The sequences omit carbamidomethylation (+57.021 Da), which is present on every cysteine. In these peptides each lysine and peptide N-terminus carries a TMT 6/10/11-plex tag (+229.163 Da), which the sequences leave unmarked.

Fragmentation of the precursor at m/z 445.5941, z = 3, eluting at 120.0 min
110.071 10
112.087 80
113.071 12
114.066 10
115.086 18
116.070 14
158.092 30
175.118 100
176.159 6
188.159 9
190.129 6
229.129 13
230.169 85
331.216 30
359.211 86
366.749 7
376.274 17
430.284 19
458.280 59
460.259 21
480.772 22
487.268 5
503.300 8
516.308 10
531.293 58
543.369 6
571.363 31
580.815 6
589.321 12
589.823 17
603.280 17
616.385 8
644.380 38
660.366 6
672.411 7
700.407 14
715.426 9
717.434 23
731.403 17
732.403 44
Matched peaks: y1 +R = 175.118 | y4(2+) +KVT = 366.749 | b1 +E = 359.211 | b3 +ED = 603.280 | b4(2+) +K = 480.772 | y1-NH3 = 158.092 | a1 = 331.216 | a2 = 460.259 | imm(R-NH3) = 112.087 | whole tag = 230.169
Interpretation: EEDKVTR
Estimated confidence: 95%
PTMs: only the fixed ones
Molecular formula: C51[13C]8H101N13[15N]2O19
Intensity explained: 48%
Bond coverage: 4 of 6
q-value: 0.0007
Protein: BAR domain-containing protein (CHLRE_09g392500v5, A8IZS7)
Residues: 200-206
Protein's organism: Chlamydomonas reinhardtii
Observed mass: 1333.760 Da

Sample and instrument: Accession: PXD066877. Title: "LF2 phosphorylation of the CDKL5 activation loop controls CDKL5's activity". Species: Chlamydomonas reinhardtii. Sample conditions: method: TMT 6-plex, Q Exactive Plus. The digestion used trypsin. Fragmented using HCD.